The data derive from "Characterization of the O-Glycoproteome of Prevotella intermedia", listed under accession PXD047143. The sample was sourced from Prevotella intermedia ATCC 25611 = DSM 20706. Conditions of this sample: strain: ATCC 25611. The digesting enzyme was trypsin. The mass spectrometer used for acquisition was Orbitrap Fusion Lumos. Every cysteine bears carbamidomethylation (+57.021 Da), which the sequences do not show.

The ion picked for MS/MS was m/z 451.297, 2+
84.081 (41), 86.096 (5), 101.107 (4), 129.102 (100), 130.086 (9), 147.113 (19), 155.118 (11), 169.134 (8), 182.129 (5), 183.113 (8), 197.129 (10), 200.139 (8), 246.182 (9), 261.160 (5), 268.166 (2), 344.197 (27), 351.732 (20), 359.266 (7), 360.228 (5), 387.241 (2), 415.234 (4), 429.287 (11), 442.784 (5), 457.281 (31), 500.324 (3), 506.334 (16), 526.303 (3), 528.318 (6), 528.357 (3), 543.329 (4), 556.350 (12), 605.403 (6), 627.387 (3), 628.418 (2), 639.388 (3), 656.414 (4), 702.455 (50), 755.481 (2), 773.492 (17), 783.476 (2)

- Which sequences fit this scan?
  KAPVFLVK
P(correct): 99%

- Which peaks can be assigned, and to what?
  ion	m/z
y1	147.113
y2	246.182
y3	359.266
y4	506.334
y5	605.403
y6	702.455
y6++	351.732
y7	773.492
b2	200.139
b5	543.329
b6	656.414
b7	755.481
y1-H2O	129.102
y1-NH3	130.086
b2-H2O	182.129
b2-NH3	183.113
b5-NH3	526.303
b6-NH3	639.388
a1	101.107
a6	628.418
parent-NH3++	442.784
internal-PV-CO	169.134
internal-PV	197.129
internal-FL	261.160
internal-APV	268.166
internal-PVF	344.197
internal-VFL	360.228
internal-APVF	415.234
internal-PVFL	457.281
internal-PVFLV	556.350
immonium K-NH3	84.081
immonium L/I	86.096

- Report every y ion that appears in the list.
  y1, y2, y3, y4, y5, y6 and y7.

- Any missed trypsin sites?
  The sequence shows 1: after K1.